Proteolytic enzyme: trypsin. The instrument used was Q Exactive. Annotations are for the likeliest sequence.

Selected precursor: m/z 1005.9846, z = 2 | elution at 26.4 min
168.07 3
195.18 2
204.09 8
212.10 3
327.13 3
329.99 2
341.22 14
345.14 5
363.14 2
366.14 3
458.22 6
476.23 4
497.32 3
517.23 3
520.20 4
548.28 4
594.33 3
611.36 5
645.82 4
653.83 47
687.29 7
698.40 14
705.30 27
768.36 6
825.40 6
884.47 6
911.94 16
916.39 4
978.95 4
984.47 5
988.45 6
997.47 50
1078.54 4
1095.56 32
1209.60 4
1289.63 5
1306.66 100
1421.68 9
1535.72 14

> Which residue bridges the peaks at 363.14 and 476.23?
The distance between the peaks is 113.09, which fits the residue mass of leucine or isoleucine (L/I), 113.08.

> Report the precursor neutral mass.
Subtract 1.00728 from the m/z and multiply the result by 2: 2009.955 Da.

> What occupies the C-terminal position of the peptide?
Lysine, i.e. K.

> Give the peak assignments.
341.22	y3
497.32	y4
611.36	y5
698.40	y6
884.47	y7
1095.56	y9
548.28	y9²⁺
1209.60	y10
1306.66	y11
653.83	y11²⁺
1421.68	y12
1535.72	y13
768.36	y13²⁺
911.94	y16²⁺
363.14	b4
476.23	b5
705.30	b7
916.39	b9
594.33	y5-NH3
1078.54	y9-NH3
1289.63	y11-NH3
345.14	b4-H2O
458.22	b5-H2O
687.29	b7-H2O
997.47	precursor-NH3²⁺
212.10	int(PN)
327.13	int(NDP)

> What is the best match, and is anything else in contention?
{"TSSSLNDPNPNWSNRPPK": "very high"}

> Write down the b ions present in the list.
b4, b5, b7 and b9.

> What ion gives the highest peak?
The peak at m/z 1306.66 comes from y11, that is, the last 11 residues (PNPNWSNRPPK), charge 1+.

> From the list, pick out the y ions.
y3, y4, y5, y6, y7, y9, y10, y11, y12, y13 and y16.